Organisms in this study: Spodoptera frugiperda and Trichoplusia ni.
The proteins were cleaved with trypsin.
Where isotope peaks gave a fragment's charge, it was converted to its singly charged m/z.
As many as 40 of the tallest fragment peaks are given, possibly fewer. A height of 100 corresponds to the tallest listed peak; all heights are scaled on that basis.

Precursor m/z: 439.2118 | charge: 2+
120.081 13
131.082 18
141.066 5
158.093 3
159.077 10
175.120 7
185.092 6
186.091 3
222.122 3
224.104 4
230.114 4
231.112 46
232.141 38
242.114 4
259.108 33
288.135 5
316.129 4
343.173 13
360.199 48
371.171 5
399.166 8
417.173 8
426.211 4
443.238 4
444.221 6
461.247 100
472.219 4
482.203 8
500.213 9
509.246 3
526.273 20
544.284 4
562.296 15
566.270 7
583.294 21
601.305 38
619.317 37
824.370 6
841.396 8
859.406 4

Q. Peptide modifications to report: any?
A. Yes, cyclisation to pyroglutamate on the N-terminus.

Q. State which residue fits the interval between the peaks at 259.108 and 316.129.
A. Here the gap is 57.021, a match for glycine (G) with its residue mass of 57.021.

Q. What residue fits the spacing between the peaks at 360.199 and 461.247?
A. The interval measures 101.048 and matches threonine (T), residue mass 101.048.

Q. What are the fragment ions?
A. 175.120 [y1] | 232.141 [y2] | 360.199 [y3] | 461.247 [y4] | 562.296 [y5] | 619.317 [y6] | 259.108 [b2] | 316.129 [b3] | 417.173 [b4] | 158.093 [y1-NH3] | 343.173 [y3-NH3] | 443.238 [y4-H2O] | 444.221 [y4-NH3] | 222.122 [y4-H2O^2+] | 544.284 [y5-H2O] | 601.305 [y6-H2O] | 399.166 [b4-H2O] | 500.213 [b5-H2O] | 231.112 [a2] | 288.135 [a3] | 131.082 [int(GT-CO)] | 141.066 [int(GT-H2O)] | 159.077 [int(GT)] | 230.114 [int(TQ)] | 120.081 [Imm-F]

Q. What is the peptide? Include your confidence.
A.
#1 [-17.0265]-QFGTTQGR (firm)

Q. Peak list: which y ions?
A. y1, y2, y3, y4, y5 and y6.

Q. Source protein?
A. Large ribosomal subunit protein uL22 (LOC118274213, A0A2H1WTK7, Spodoptera frugiperda), residues 75 to 82 (other genes whose proteins hold it: 1).